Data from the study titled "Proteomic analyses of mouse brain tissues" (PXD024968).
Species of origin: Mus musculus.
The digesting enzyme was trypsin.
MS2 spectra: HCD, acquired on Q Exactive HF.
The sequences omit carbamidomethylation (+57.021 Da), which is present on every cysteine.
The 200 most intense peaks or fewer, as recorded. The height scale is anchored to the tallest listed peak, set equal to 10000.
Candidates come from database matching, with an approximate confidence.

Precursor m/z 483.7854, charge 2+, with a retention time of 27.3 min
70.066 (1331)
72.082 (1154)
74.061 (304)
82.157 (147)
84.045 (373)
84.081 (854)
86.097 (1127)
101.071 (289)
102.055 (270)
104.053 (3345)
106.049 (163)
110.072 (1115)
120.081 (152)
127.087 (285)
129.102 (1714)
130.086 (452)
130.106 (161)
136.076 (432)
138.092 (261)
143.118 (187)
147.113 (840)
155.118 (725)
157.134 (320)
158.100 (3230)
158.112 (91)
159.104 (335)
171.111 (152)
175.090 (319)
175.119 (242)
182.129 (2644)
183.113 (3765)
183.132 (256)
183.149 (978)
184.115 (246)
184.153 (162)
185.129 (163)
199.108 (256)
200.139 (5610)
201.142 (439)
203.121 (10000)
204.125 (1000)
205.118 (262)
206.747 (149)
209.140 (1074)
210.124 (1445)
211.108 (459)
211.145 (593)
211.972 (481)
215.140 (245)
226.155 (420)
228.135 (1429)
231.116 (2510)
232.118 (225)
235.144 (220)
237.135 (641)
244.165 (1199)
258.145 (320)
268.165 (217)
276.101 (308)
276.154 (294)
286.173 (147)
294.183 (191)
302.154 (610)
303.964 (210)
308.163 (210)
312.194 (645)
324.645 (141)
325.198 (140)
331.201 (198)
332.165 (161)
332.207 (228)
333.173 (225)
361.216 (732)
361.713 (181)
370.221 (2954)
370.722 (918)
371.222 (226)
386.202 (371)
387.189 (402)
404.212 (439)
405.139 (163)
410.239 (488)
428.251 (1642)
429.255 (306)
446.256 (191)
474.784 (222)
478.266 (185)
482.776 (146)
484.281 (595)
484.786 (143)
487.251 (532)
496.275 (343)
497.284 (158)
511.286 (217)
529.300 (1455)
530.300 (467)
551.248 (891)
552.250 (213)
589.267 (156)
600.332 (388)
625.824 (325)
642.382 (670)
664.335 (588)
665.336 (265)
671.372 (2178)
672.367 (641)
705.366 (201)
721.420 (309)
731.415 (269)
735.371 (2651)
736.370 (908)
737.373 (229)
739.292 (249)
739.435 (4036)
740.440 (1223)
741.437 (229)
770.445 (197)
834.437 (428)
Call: QVPLTPSPK (99%)
Modifications: none; Molecular formula: C44H75N11O13; Calculated mass: 965.5546 Da; Mass error: +1.7 ppm; Share of listed intensity explained: 41%; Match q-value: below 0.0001; Measured neutral mass: 965.556 Da; Residues whose order the peaks leave open: Q1-V2
Annotation:
200.139 → a(2)
739.435 → y(7)
370.221 → y(7)++
129.102 → y(1)-H2O
428.251 → y(4)
529.300 → y(5)
210.124 → b(2)-H2O
228.135 → b(2)
70.066 → P immonium
740.440 → y(7) M+1
244.165 → y(2)
72.082 → V immonium
86.097 → L/I immonium
370.722 → y(7)++ M+1
84.081 → K-NH3 immonium
147.113 → y(1)
361.216 → y(7)-H2O++
642.382 → y(6)
312.194 → int PLT
410.239 → y(4)-H2O
530.300 → y(5) M+1
211.108 → b(2)-NH3
130.086 → y(1)-NH3
201.142 → a(2) M+1
226.155 → y(2)-H2O
84.045 → Q-NH3 immonium
496.275 → int PLTPS
721.420 → y(7)-H2O
429.255 → y(4) M+1
74.061 → T immonium
101.071 → a(1)
741.437 → y(7) M+2
371.222 → y(7)++ M+2
474.784 → parent-H2O++
511.286 → y(5)-H2O
308.163 → b(3)-NH3
331.201 → y(3)
294.183 → int PLT-H2O
361.713 → y(7)-NH3++
130.106 → y(1)-H2O M+1
Likely also present: MVALM[+15.9949]QEK, charge 2, m/z 483.24; its peaks: b(2) 231.116, y(2) 276.154, b(3) 302.154, y(3) 404.212, y(4) 551.248, y(5) 664.335, y(6) 735.371, y(7) 834.437